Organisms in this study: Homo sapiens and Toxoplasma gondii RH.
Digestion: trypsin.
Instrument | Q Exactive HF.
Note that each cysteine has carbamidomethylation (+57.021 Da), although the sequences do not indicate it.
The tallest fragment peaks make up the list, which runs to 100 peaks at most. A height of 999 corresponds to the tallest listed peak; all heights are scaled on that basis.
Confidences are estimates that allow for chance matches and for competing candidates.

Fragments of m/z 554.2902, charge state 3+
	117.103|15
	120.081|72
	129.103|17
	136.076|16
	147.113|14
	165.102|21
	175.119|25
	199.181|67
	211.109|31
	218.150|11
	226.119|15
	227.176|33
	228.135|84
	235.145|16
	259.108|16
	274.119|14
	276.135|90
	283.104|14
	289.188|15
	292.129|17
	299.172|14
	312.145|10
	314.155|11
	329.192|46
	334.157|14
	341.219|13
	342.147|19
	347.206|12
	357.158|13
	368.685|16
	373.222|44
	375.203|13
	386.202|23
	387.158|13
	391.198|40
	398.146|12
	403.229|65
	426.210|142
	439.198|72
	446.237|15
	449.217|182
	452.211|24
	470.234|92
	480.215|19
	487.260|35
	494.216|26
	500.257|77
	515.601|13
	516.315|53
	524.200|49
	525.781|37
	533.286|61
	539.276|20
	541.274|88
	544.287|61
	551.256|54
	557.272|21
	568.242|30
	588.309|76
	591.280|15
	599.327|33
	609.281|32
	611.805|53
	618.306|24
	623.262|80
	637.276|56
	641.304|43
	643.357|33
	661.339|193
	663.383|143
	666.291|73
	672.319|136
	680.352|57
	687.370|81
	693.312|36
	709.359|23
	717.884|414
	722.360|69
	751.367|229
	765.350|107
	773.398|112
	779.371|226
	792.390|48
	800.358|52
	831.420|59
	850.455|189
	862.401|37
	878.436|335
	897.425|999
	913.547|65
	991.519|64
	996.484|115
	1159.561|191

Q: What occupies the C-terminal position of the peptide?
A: Lysine, K.

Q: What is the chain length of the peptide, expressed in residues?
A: A total of 14 residues.

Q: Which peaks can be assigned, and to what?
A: 147.113 (y1 +K), 218.150 (y2 +A), 541.274 (y5 +HEG), 672.319 (y6 +M), 897.425 (y8 +PQ), 449.217 (y8(2+)), 1159.561 (y10 +YV), 227.176 (b2 +LL), 722.360 (b12(2+)), 129.103 (y1-H2O), 386.202 (y4-H2O), 199.181 (a2), 357.158 (internal PQM), 391.198 (internal QYV), 439.198 (internal FQY), 494.216 (internal PQMH), 623.262 (internal PQMHE), 120.081 (immonium F), 136.076 (immonium Y)

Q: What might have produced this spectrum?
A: LLFQYVPQMHEGAK 99%
Likely interfering peptide: LGEHNIDVLEGNEQFINAAK (4+, m/z 553.53): 289.188 (y3), 403.229 (y4), 516.315 (y5), 551.256 (b5), 663.383 (y6), 779.371 (b7), 878.436 (b8), 991.519 (b9)